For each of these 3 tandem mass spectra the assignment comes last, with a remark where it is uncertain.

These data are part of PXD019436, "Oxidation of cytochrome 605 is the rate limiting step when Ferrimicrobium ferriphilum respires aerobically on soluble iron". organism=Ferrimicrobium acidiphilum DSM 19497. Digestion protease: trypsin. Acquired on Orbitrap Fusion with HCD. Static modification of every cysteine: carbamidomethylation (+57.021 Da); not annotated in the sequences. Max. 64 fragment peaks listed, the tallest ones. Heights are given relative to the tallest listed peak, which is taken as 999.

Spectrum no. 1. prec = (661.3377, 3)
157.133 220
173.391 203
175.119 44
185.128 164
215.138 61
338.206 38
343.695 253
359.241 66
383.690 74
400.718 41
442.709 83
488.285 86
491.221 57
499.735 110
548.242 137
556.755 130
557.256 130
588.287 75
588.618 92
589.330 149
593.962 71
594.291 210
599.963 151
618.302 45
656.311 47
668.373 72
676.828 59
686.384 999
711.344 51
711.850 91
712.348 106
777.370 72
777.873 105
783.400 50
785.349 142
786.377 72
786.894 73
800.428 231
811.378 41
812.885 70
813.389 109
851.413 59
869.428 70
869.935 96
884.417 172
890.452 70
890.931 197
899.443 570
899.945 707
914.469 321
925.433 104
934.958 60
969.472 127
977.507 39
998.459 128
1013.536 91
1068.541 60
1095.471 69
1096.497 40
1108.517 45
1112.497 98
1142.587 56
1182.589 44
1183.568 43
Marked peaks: y1 +R (175.119); y3 +LA (359.241); y4 +E (488.285); y5 +T (589.330); y6 +P (686.384); y6(2+) (343.695); y7 +N (800.428); y7(2+) (400.718); y8 +N (914.469); y9 +V (1013.536); y10 +E (1142.587); y15(2+) (899.443); y15(3+) (599.963); y16(2+) +A (934.958); b2 +LA (185.128); b8 (969.472); b9 +V (1068.541); b10 +N (1182.589); y6-18 (668.373); y7-17 (783.400); y11-17(2+) (656.311); y13-17(2+) (777.873); y15-18(2+) (890.452); y15-17(2+) (890.931); a2 (157.133); int. PQ(deam)KDWE (785.349); y15(2+) M+1 (899.945)
Best match: LAPQ(deam)KDWEVNNPTELAR (likely)

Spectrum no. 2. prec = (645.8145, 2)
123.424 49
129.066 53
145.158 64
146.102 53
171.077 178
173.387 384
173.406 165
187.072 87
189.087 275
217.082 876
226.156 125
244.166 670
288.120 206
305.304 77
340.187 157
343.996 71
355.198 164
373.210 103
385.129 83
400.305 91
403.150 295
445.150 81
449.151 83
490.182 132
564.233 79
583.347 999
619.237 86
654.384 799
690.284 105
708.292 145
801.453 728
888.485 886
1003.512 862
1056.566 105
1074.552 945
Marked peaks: y2 +PK (244.166); y3 +E (373.210); y5 +PL (583.347); y6 +A (654.384); y7 +F (801.453); y8 +S (888.485); y9 +D (1003.512); y10 +A (1074.552); b2 +TD (217.082); b3 +A (288.120); b4 +D (403.150); b5 +S (490.182); b7 +FA (708.292); y2-18 (226.156); y3-18 (355.198); b6-18 (619.237); a2 (189.087); int. DA (187.072); int. PLE (340.187)
Best match: TDADSFAPLEPK (near certain)
Explained intensity: 83%
Organism: Ferrimicrobium acidiphilum

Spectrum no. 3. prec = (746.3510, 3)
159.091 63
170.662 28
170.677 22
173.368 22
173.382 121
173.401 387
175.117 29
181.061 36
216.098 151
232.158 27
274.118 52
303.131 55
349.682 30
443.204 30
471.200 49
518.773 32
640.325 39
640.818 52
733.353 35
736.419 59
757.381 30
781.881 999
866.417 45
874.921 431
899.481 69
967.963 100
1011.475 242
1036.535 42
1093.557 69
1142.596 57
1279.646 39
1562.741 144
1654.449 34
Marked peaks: y1 +R (175.117); y6 (736.419); y7 +Y (899.481); y8 +H (1036.535); y8(2+) (518.773); y9 +G (1093.557); y10 +W (1279.646); y10(2+) (640.325); y12(2+) +AD (733.353); y13 +P (1562.741); y13(2+) (781.881); y14(2+) +W (874.921); y15(2+) +W (967.963); y16(2+) +S (1011.475); b2 +SQ (216.098); b3 +S (303.131); y14-17(2+) (866.417); b4-18 (471.200); int. SW (274.118); imm(W) (159.091)
Best match: SQSWWPADWGHYGPFFIR (near certain)
Explained intensity: 76%
Organism: Ferrimicrobium acidiphilum